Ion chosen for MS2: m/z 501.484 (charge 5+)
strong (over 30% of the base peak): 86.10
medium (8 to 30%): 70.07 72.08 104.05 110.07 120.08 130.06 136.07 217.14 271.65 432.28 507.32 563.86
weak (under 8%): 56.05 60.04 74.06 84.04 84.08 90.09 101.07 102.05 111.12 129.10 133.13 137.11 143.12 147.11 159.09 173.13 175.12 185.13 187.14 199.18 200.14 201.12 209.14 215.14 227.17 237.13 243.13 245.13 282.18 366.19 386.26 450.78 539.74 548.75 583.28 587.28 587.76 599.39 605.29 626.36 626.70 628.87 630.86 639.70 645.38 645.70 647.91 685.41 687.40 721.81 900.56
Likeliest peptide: HVFWGSGSHTLPALLENLKLRK
Probability: 0.99
Modified residues: none
Chemical formula: C116H183N33O29
Theoretical neutral mass: 2502.3859 Da
Intensity explained: 71%
Backbone bonds with an ion: 10 of 21
Species: Homo sapiens
Neutral mass: 2502.384 Da
Residues whose order the peaks leave open: H1-V2, F3-G5, S6-T10, N17-R21
Peak labels:
mz,ion
60.04,imm S
70.07,imm P
72.08,imm V
74.06,y1++
84.04,imm E-H2O
84.08,imm K-NH3
86.10,imm L/I
102.05,imm E
110.07,imm H
120.08,imm F
129.10,y1-H2O
147.11,y1
159.09,imm W
185.13,int AL
187.14,int TL-CO
199.18,int LL-CO
200.14,y3-NH3++
209.14,a2
215.14,int TL
227.17,int LL
237.13,b2
243.13,int LE
282.18,int LPA
366.19,b3-H2O
386.26,y6++
432.28,y11+++
450.78,y7++
507.32,y8++
539.74,b10-H2O++
548.75,b10++
563.86,y9++
599.39,y10++
605.29,b11++
626.36,y17+++
626.70,y17+++ 13C
647.91,y11++
900.56,y7

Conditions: The sample originates from Homo sapiens. Sample details: strain: U2OS; material: cells; method: SILAC labelling, Q Exactive. Digestion enzyme: trypsin. Fragmentation type: HCD.